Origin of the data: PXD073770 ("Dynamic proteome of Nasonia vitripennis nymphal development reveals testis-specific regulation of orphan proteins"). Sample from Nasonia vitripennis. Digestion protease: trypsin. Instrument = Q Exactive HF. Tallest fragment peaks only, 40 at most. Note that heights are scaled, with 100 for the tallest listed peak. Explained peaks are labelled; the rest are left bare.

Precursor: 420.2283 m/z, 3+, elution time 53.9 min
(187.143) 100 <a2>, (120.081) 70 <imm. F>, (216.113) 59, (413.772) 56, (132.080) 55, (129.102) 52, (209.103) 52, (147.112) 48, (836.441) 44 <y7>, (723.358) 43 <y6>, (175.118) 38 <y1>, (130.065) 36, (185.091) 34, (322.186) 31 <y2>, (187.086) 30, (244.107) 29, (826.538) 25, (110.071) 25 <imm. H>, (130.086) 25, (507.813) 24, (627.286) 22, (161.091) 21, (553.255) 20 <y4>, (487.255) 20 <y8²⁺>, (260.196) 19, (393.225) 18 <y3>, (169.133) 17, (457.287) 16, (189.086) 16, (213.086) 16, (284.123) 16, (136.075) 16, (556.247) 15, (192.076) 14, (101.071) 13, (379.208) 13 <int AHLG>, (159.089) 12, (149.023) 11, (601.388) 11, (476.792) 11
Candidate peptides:
1. TIAHLGLC[Carbamidomethyl]AFR (0.99)
Precursor mass error: -1.7 ppm
Share of listed intensity explained: 35%
From protein: Eukaryotic translation initiation factor 3 subunit C (A0A7M7QF20)
Species: Nasonia vitripennis
Measured neutral mass: 1257.663 Da
Order not shown by the fragments: T1-A3, G6-L7